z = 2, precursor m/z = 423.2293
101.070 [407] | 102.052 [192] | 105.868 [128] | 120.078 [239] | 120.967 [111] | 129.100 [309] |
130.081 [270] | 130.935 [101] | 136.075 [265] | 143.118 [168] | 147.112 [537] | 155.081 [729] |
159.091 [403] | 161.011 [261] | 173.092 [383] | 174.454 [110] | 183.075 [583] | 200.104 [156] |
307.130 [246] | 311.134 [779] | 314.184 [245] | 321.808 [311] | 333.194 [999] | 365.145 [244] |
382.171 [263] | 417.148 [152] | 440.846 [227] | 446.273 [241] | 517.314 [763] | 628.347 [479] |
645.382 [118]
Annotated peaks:
ion	m/z
y_1 +K	147.112
y_2 +W	333.194
y_3 +L	446.273
y_4 +A	517.314
y_5 +Q	645.382
y_5-NH3	628.347
b_2-H2O	183.075
b_3-H2O	311.134
b_4-H2O	382.171
a_2	173.092
internal-AQ	200.104
imm(Q)	101.070
imm(W)	159.091
Candidate: EAQALWK
Conf.: very high, 99%
PTMs: none | Molecular formula: C39H60N10O11 | Bonds covered: 5 of 6 | Source protein: Galectin-3-binding protein (LGALS3BP, Q08380) | Observed mass: 844.444 Da | Peptide ends: one end was not made by the enzyme | Order taken from the database: E1-A2

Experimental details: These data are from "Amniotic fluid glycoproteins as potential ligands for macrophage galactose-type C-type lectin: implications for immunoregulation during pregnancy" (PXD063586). The biological material was derived from Homo sapiens. Recorded for this sample: material: amniotic fluid. Protein cleavage by trypsin. MS instrument: Orbitrap Exploris 480.